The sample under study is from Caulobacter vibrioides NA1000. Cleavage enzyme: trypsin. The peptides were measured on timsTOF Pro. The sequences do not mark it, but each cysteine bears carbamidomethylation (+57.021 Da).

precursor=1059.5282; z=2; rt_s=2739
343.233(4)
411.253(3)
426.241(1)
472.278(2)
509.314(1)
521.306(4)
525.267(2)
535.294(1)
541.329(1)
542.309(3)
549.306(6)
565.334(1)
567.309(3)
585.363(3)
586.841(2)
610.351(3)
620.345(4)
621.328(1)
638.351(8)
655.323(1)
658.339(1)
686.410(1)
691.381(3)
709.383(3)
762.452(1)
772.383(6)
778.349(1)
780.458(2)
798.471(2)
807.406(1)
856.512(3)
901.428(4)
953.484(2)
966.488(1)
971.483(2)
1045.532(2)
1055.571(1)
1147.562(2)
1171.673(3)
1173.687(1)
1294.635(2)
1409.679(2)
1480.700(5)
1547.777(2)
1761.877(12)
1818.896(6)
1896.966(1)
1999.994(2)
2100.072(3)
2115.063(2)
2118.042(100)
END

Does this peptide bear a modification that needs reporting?
Negative.

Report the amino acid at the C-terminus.
Lysine, i.e. K.

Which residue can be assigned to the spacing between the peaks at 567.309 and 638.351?
A residue mass of 71.037, that of alanine (A), matches the observed gap of 71.042.

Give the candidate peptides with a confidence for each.
EGLGPLAADFFVEGGDAEPVK
How sure: almost certain

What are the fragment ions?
{"y3": 343.233, "y4": 472.278, "b6-18": 549.306, "b6": 567.309, "b7-18": 620.345, "b7": 638.351, "y6": 658.339, "b8-18": 691.381, "b8": 709.383, "y8": 772.383, "y9": 901.428, "b10-18": 953.484, "y19^2": 966.488, "b10": 971.483, "y11": 1147.562, "y12": 1294.635, "y13": 1409.679, "y14": 1480.700, "y17": 1761.877, "y18": 1818.896, "p": 2118.042}

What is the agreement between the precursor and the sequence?
We calculate m/z 1059.5231, so the error is +4.8 ppm.

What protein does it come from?
Phosphoserine phosphatase (CCNA_02182, A0A0H3C974), residues 37 to 57.